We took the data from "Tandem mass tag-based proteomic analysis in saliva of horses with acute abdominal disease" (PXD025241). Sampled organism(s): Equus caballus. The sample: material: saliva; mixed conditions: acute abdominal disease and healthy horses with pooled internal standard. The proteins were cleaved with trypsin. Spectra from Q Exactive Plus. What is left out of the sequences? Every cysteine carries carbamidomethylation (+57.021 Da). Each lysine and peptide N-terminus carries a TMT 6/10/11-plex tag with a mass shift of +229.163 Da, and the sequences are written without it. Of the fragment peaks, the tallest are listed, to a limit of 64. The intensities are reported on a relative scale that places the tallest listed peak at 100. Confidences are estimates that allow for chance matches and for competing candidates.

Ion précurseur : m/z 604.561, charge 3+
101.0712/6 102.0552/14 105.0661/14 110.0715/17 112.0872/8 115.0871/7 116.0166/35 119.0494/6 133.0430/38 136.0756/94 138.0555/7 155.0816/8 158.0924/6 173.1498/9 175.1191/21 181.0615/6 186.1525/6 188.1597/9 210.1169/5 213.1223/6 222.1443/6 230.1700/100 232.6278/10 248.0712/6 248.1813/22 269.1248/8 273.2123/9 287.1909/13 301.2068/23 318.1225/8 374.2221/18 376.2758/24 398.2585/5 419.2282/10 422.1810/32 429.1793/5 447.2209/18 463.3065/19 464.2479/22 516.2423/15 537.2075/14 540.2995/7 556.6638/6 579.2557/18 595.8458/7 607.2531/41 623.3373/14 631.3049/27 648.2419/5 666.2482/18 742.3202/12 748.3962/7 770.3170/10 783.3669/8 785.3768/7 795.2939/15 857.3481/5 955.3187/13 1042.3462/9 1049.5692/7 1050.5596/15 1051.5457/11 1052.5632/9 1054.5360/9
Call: GCCYSCEEDSCR (very high, 99%)
Monoisotopic mass: 1810.6582 Da
Source protein: Mucin 5AC, oligomeric mucus/gel-forming (A0A9L0SP35)
Location: 1405-1416
Organism: Equus caballus
Precursor neutral mass: 1810.661 Da
Order taken from the database: S10-C11
Ion assignments: 102.06 (immonium E) | 112.09 (immonium R-17) | 133.04 (immonium C(cam)) | 136.08 (immonium Y) | 158.09 (y1-17) | 175.12 (y1) | 230.17 (tag ion) | 287.19 (b1) | 318.12 (y2-17) | 419.23 (a2) | 422.18 (y3) | 447.22 (b2) | 537.21 (y4) | 579.26 (a3) | 607.25 (b3) | 648.24 (y5-18) | 666.25 (y5) | 742.32 (a4) | 770.32 (b4) | 795.29 (y6) | 857.35 (b5) | 955.32 (y7) | 1042.35 (y8)